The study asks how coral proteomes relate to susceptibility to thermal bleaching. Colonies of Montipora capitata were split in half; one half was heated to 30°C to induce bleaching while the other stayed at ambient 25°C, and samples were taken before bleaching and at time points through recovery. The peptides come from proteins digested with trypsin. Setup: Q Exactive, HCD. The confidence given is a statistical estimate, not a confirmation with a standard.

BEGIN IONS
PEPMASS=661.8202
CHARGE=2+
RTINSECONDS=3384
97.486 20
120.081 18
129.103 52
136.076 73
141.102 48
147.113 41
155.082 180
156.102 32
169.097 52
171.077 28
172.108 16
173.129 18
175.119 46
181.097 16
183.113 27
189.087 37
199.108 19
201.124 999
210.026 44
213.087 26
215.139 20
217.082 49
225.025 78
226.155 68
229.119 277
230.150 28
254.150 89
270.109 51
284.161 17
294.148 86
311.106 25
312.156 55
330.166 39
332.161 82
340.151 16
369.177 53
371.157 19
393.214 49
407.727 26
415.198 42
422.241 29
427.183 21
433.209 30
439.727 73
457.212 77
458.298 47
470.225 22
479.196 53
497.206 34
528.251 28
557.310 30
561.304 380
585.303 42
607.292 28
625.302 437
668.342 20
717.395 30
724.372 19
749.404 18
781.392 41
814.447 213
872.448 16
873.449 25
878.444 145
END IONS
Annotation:
y1 +K	147.113
y2 +M(+15.99)	294.148
y3 +Y	457.212
y4 +A	528.251
y5 +P	625.302
y6 +V	724.372
y7 +G	781.392
y8 +P	878.444
y8^2	439.727
b2 +DI	229.119
b3 +T	330.166
y1-H2O	129.103
y2-CH4SO	230.150
y3-CH4SO	393.214
y5-CH4SO	561.304
y7-CH4SO	717.395
y8-CH4SO	814.447
y8-CH4SO^2	407.727
b3-H2O	312.156
b4-H2O	427.183
a2	201.124
internal PA-CO	141.102
internal PG	155.082
internal PA	169.097
internal TD-CO	189.087
internal DP	213.087
internal IT	215.139
internal TD	217.082
internal PGV	254.150
internal DPG	270.109
internal YM(+15.99)	311.106
internal PAY	332.161
internal DPGV	369.177
internal TDPG	371.157
internal PGVPA	422.241
internal PAYM(+15.99)	479.196
internal PGVPAY	585.303
imm Y	136.076
Top candidate: DITDPGVPAYM(+15.99)K - secure, 99%
Molecular formula: C58H91N13O20S
Calculated mass: 1321.6224 Da
Bond coverage: 10 of 11
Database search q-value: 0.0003
Observed mass: 1321.626 Da
Residues whose order the peaks leave open: D1-I2